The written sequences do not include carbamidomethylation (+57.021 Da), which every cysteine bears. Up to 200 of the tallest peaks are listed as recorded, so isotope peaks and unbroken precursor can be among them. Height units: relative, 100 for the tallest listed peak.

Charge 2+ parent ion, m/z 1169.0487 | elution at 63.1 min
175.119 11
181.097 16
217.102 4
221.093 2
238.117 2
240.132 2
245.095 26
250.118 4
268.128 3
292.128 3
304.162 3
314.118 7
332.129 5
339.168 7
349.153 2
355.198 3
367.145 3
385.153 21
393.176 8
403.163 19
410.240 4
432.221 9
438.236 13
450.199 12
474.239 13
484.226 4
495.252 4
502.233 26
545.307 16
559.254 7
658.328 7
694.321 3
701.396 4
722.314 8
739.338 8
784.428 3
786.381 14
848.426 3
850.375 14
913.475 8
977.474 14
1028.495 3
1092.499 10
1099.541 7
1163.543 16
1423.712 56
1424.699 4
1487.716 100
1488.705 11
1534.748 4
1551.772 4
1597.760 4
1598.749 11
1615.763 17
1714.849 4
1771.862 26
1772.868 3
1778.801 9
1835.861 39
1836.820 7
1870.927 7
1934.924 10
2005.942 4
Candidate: M(+15.99)PSAVGYQPNLADEM(+15.99)GVLQER (99%)
Molecular formula: C98H157N27O35S2
Calculated monoisotopic mass: 2336.0777 Da
Error: +2.2 ppm
Explained intensity: 87%
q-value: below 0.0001
Observed mass: 2336.083 Da
Order not shown by the fragments: M1-P2, P9-L11, G16-V17
Peaks accounted for: y1 = 175.119, b2-CH4SO = 181.097, a2 = 217.102, int. GY = 221.093, b2 = 245.095, b3-CH4SO = 268.128, int. YQ = 292.128, y2 = 304.162, b3-H2O = 314.118, b3 = 332.129, b4-CH4SO = 339.168, int. GYQ = 349.153, int. PSAV = 355.198, b4-H2O = 385.153, b4 = 403.163, y3 = 432.221, b5-CH4SO = 438.236, a5 = 474.239, b5-H2O = 484.226, b5 = 502.233, y4 = 545.307, b6 = 559.254, a7 = 694.321, y6 = 701.396, b7 = 722.314, y7-CH4SO = 784.428, b8-CH4SO = 786.381, y7 = 848.426, b8 = 850.375, y8-CH4SO = 913.475, y8 = 977.474, y9-CH4SO = 1028.495, y9 = 1092.499, y10-CH4SO = 1099.541, y10 = 1163.543, y13-CH4SO = 1423.712, y13 = 1487.716, y14-CH4SO = 1551.772, y14-H2O = 1597.760, y14-NH3 = 1598.749, y14 = 1615.763, y15-CH4SO = 1714.849, y16-CH4SO = 1771.862, y16-CH4SO M+1 = 1772.868, y16 = 1835.861, y17-CH4SO = 1870.927, y17 = 1934.924, y18 = 2005.942

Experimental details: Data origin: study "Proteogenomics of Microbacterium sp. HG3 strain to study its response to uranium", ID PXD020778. Material from Microbacterium sp. was analysed. The sample: strain: HG3. Digest: trypsin. Instrument used: Q Exactive HF.